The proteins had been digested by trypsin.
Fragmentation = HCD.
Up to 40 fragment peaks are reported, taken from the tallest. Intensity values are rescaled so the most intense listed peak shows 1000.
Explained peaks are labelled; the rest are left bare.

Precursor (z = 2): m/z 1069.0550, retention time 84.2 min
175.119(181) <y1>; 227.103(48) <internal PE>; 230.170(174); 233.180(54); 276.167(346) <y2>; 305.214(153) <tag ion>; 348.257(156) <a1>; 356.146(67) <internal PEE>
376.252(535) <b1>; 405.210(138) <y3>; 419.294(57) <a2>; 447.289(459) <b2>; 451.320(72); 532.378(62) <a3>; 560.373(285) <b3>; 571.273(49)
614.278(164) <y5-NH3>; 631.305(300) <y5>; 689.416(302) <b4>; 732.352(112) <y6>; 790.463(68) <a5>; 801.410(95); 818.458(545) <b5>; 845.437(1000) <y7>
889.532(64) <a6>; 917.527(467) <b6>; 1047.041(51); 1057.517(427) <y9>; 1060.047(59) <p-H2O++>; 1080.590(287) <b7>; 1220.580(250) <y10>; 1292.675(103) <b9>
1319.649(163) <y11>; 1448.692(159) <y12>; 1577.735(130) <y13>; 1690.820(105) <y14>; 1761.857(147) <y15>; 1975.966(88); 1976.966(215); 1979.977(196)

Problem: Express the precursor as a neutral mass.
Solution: 2136.095 Da, which is the difference m/z − 1.00728 multiplied by 2.

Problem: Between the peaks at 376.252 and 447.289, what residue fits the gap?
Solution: The gap is 71.037, which matches alanine (A), residue mass 71.037.

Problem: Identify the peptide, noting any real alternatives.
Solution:
#1 [TMTpro]-AALEEVYPDLTPEETR (high, 99%)